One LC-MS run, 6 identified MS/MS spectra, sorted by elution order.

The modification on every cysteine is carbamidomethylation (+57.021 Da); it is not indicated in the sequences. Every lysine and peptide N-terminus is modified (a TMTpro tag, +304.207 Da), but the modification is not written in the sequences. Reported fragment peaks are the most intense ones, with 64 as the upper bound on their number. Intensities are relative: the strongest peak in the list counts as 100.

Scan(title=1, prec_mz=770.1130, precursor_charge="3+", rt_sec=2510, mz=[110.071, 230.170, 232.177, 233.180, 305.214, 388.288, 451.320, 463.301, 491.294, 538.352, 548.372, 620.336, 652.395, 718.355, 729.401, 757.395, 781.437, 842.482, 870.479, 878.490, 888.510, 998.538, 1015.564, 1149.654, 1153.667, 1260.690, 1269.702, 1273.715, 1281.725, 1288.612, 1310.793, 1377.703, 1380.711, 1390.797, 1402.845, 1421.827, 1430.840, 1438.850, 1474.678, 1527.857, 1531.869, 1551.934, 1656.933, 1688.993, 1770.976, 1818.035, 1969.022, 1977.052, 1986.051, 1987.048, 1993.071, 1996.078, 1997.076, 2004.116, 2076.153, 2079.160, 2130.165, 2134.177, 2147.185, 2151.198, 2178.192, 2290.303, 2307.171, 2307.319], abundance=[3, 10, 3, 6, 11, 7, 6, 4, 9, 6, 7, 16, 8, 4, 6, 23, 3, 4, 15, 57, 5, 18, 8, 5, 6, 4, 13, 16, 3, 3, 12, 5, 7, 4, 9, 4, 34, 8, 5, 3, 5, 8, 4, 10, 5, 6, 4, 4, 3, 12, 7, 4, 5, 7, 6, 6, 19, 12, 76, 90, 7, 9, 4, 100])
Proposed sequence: WEHLQKPENSK
Assignment confidence: 99%
Peak identities:
451.320 → y1
538.352 → y2
652.395 → y3
781.437 → y4
878.490 → y5
1310.793 → y6
1438.850 → y7
1551.934 → y8
1688.993 → y9
1818.035 → y10
491.294 → b1
620.336 → b2
757.395 → b3
870.479 → b4
998.538 → b5
1430.840 → b6
1656.933 → b8
1770.976 → b9
1421.827 → y7-NH3
463.301 → a1
729.401 → a3
842.482 → a4
1402.845 → a6
110.071 → Imm-H
305.214 → intact tag

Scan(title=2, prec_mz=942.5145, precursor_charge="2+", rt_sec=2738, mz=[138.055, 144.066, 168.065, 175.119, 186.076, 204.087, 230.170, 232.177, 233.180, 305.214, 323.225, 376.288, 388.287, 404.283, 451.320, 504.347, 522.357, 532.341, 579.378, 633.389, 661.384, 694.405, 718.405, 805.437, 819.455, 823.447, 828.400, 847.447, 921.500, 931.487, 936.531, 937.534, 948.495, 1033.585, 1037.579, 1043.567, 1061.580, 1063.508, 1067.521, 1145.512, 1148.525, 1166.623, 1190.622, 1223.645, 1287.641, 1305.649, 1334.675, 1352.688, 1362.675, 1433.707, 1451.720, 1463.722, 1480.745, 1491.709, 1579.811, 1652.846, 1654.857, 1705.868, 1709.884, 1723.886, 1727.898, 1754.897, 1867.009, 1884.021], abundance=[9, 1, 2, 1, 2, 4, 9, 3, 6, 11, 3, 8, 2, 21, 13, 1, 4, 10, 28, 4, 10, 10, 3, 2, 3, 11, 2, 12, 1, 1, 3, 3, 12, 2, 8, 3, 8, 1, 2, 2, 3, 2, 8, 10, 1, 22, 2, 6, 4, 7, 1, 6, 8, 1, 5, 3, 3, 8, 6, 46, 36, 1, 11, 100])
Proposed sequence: VQEGETIEDGAK
Assignment confidence: 99%
Peak identities:
451.320 → y1
522.357 → y2
579.378 → y3
694.405 → y4
823.447 → y5
936.531 → y6
1037.579 → y7
1166.623 → y8
1223.645 → y9
1352.688 → y10
1480.745 → y11
404.283 → b1
532.341 → b2
661.384 → b3
718.405 → b4
847.447 → b5
948.495 → b6
1061.580 → b7
1190.622 → b8
1305.649 → b9
1362.675 → b10
1433.707 → b11
805.437 → y5-H2O
1334.675 → y10-H2O
1463.722 → y11-NH3
1043.567 → b7-H2O
1287.641 → b9-H2O
376.288 → a1
504.347 → a2
633.389 → a3
819.455 → a5
1033.585 → a7
1884.021 → precursor
305.214 → intact tag
937.534 → y6 isotope

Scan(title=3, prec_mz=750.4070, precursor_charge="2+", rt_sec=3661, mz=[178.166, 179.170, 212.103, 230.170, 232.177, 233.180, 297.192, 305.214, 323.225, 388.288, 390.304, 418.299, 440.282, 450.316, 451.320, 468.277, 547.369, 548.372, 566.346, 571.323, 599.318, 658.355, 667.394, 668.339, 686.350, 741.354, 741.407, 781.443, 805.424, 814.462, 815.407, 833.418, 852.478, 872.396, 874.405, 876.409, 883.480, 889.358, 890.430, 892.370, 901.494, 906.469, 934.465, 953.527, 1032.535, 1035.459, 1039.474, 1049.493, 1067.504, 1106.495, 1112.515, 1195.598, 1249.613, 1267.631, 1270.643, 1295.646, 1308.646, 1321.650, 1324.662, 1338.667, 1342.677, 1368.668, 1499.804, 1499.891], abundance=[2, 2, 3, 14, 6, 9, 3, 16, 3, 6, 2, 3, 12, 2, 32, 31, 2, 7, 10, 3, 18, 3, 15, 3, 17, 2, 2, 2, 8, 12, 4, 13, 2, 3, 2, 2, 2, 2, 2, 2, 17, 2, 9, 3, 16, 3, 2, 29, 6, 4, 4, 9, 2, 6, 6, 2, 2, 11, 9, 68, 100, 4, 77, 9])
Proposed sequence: YMSFTDK
Assignment confidence: 99%
Peak identities:
451.320 → y1
566.346 → y2
667.394 → y3
814.462 → y4
901.494 → y5
1032.535 → y6
468.277 → b1
599.318 → b2
686.350 → b3
833.418 → b4
934.465 → b5
1049.493 → b6
883.480 → y5-H2O
668.339 → b3-H2O
815.407 → b4-H2O
440.282 → a1
571.323 → a2
658.355 → a3
805.424 → a4
906.469 → a5
741.407 → precursor-H2O²⁺
1499.804 → precursor
305.214 → intact tag

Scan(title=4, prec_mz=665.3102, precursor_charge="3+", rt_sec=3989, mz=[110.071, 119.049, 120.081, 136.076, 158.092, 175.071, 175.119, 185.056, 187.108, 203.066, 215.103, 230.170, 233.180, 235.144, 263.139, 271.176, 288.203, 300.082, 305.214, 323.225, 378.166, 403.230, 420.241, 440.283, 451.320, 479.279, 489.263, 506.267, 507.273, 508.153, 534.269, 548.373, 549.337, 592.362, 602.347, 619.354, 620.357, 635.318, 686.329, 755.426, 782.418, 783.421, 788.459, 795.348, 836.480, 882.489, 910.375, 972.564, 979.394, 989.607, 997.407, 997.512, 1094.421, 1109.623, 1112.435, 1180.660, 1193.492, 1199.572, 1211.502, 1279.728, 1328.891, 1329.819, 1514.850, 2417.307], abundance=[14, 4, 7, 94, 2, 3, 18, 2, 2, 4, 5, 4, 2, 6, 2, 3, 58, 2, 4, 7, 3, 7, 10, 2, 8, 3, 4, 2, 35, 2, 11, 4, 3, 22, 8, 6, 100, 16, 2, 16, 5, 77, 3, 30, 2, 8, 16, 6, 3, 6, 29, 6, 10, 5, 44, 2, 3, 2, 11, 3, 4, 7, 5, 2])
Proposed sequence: DSLYVDSDCTMDIR
Assignment confidence: 99%
Peak identities:
175.119 → y1
288.203 → y2
403.230 → y3
534.269 → y4
635.318 → y5
795.348 → y6
910.375 → y7
997.407 → y8
1112.435 → y9
1211.502 → y10
420.241 → b1
507.273 → b2
620.357 → b3
783.421 → b4
882.489 → b5
997.512 → b6
1199.572 → b8
158.092 → y1-NH3
271.176 → y2-NH3
979.394 → y8-H2O
1094.421 → y9-H2O
1193.492 → y10-H2O
489.263 → b2-H2O
602.347 → b3-H2O
479.279 → a2
592.362 → a3
755.426 → a4
175.071 → int DS-CO
185.056 → int DS-H2O
187.108 → int VD-CO
203.066 → int DS
215.103 → int VD
235.144 → int YV-CO
263.139 → int YV
378.166 → int YVD
508.153 → int DCTM
136.076 → Imm-Y
305.214 → intact tag

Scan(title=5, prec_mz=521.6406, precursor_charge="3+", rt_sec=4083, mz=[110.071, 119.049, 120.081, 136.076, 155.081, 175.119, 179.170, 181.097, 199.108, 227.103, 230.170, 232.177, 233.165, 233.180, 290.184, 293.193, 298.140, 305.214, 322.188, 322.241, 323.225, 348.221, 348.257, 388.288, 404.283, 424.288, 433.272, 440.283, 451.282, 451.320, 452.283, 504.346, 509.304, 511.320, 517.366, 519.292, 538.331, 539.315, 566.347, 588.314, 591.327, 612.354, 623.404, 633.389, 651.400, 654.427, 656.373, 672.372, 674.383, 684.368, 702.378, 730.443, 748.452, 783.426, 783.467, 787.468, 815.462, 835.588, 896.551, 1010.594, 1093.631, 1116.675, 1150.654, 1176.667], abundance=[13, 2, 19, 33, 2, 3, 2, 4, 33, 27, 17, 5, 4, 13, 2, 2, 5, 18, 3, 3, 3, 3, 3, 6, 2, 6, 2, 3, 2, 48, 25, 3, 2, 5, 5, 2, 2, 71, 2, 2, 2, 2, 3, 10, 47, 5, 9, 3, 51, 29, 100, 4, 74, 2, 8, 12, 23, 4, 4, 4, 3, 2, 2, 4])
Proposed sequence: FSYIPEAK
Assignment confidence: 99%
Peak identities:
451.320 → y1
651.400 → y3
748.452 → y4
452.283 → b1
539.315 → b2
702.378 → b3
815.462 → b4
504.346 → y2-H2O
633.389 → y3-H2O
730.443 → y4-H2O
684.368 → b3-H2O
424.288 → a1
511.320 → a2
674.383 → a3
787.468 → a4
199.108 → int PE-CO
227.103 → int PE
298.140 → int PEA
120.081 → Imm-F
136.076 → Imm-Y
305.214 → intact tag

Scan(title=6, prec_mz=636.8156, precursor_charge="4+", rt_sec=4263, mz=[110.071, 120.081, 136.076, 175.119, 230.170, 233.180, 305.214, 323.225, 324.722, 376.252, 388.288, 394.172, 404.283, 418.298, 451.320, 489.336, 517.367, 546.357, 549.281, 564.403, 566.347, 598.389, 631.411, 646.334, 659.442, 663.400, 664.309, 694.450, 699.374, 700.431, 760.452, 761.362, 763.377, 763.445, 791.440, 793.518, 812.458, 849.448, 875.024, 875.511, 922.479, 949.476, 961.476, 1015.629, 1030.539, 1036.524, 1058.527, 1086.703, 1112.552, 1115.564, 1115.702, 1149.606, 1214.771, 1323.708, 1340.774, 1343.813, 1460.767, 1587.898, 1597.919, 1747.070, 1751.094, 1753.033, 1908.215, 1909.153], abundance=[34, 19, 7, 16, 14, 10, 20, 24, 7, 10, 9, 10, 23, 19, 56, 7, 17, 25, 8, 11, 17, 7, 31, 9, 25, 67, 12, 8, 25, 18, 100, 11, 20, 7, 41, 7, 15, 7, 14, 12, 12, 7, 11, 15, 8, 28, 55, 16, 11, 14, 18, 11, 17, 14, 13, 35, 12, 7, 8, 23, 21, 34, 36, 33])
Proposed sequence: AAHDLMDIEGEPSLDCTPIR
Assignment confidence: 90%
Peak identities:
175.119 → y1
646.334 → y5
761.362 → y6
961.476 → y8
376.252 → b1
699.374 → b4
812.458 → b5
1058.527 → b7
110.071 → Imm-H
305.214 → intact tag

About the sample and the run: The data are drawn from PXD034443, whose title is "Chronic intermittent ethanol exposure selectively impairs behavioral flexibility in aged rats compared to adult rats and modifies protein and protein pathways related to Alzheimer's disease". Biological source: Rattus norvegicus. Recorded for this sample: material: hippocampus; time: aged (70 weeks old at start); tmt mix: ethanol gavage and water gavage rats; fraction: 11. Cleaved with trypsin. The instrument in this experiment was Q Exactive HF.